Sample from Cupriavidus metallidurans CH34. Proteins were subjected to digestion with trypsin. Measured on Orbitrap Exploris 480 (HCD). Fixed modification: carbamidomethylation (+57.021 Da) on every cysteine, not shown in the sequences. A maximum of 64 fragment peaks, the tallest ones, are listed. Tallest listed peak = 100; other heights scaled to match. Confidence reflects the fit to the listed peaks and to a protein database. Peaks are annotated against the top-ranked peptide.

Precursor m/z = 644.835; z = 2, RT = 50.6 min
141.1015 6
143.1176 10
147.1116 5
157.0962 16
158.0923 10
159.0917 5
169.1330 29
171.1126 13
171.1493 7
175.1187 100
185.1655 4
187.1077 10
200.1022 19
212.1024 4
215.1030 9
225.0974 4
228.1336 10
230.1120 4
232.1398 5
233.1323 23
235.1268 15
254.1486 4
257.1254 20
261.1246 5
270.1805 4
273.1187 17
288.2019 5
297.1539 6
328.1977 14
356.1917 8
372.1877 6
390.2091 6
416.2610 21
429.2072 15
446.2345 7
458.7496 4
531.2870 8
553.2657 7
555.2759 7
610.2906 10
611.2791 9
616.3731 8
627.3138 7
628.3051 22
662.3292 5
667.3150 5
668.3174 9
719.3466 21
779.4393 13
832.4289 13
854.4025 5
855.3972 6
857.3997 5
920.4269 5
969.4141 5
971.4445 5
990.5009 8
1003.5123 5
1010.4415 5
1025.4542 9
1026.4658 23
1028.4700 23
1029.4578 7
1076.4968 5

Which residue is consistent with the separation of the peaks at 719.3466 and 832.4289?
Measured gap 113.0823 versus residue mass 113.0841: a match to leucine or isoleucine (L/I).

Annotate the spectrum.
* 175.1187 = y1 +R
* 416.2610 = y4 +AVA
* 531.2870 = y5 +N(deam)
* 662.3292 = y6 +M
* 719.3466 = y7 +G
* 832.4289 = y8 +I
* 990.5009 = y10 +GT
* 157.0962 = b2 +VG
* 228.1336 = b3 +A
* 356.1917 = b5 +AG
* 158.0923 = y1-NH3
* 328.1977 = y3-NH3
* 855.3972 = b10-H2O
* 200.1022 = internal-GAA
* 212.1024 = internal-AGT-H2O
* 230.1120 = internal-AGT
* 257.1254 = internal-GAAG

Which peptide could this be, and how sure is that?
VGAAGTIGMN(deam)AVAR - 98%

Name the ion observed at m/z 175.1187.
m/z 175.1187 corresponds to y1, i.e. the last residue (R), charge 1+.

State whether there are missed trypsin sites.
No missed cleavages.

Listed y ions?
y1, y4, y5, y6, y7, y8 and y10.

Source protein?
Extra-cytoplasmic solute receptor (Bug) (bug, Q1LEX3), residues 74 to 87.